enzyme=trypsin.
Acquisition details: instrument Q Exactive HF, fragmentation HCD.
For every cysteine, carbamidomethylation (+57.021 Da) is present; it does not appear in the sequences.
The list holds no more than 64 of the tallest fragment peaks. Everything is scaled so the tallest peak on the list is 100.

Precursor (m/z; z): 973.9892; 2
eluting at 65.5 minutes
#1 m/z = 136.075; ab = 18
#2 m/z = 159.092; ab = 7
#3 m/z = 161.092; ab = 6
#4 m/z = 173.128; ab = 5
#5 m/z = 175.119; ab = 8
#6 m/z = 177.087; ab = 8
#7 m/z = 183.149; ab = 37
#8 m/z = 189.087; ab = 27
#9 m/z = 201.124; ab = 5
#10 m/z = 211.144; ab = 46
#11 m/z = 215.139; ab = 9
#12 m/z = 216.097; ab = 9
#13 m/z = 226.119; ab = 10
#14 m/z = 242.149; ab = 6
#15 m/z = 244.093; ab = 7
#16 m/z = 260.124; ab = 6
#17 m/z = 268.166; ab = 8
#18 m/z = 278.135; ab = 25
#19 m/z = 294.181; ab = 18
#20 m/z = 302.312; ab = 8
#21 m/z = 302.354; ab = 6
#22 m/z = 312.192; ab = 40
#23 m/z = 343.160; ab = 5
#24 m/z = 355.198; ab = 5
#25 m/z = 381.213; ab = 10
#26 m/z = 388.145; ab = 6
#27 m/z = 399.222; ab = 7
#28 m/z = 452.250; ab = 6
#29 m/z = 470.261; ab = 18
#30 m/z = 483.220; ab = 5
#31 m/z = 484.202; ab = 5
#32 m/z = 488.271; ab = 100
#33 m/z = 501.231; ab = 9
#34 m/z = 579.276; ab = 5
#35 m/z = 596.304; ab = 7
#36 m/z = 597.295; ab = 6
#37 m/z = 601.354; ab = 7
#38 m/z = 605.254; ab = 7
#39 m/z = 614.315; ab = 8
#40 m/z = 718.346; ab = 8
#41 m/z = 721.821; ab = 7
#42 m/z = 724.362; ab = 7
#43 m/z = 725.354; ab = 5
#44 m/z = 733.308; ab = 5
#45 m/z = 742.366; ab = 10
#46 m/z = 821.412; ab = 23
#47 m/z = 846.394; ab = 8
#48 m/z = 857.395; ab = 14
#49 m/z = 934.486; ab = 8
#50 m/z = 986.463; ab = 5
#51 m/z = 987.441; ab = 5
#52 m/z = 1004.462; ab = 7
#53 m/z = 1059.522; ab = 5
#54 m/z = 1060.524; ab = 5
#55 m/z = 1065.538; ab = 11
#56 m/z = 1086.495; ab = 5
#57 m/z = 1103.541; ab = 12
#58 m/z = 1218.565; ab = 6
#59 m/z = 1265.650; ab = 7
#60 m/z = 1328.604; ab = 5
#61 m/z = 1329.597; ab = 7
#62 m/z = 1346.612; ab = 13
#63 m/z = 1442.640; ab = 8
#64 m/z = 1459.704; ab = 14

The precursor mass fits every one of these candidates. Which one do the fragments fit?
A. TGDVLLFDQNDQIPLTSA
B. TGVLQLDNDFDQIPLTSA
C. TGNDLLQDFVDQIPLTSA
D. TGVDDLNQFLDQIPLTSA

C, sequence TGNDLLQDFVDQIPLTSA. Compare the matched b and y ions: 8 for A, 8 for B, 14 for C and 8 for D.

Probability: 0.99
Peak labels: 177.087 y2 +SA, 278.135 y3 +T, 488.271 y5 +PL, 601.354 y6 +I, 388.145 b4, 501.231 b5 +L, 614.315 b6 +L, 742.366 b7 +Q, 857.395 b8 +D, 1004.462 b9 +F, 1103.541 b10 +V, 1218.565 b11 +D, 1346.612 b12 +Q, 1459.704 b13 +I, 260.124 y3-H2O, 470.261 y5-H2O, 483.220 b5-H2O, 484.202 b5-NH3, 596.304 b6-H2O, 597.295 b6-NH3, 724.362 b7-H2O, 725.354 b7-NH3, 986.463 b9-H2O, 987.441 b9-NH3, 1086.495 b10-NH3, 1328.604 b12-H2O, 1329.597 b12-NH3, 161.092 internal TS-CO, 183.149 internal IP-CO, 189.087 internal TS, 211.144 internal IP, 215.139 internal LT, 216.097 internal QD-CO, 242.149 internal LQ, 244.093 internal QD, 294.181 internal PLT-H2O, 312.192 internal PLT, 343.160 internal NDL, 399.222 internal PLTS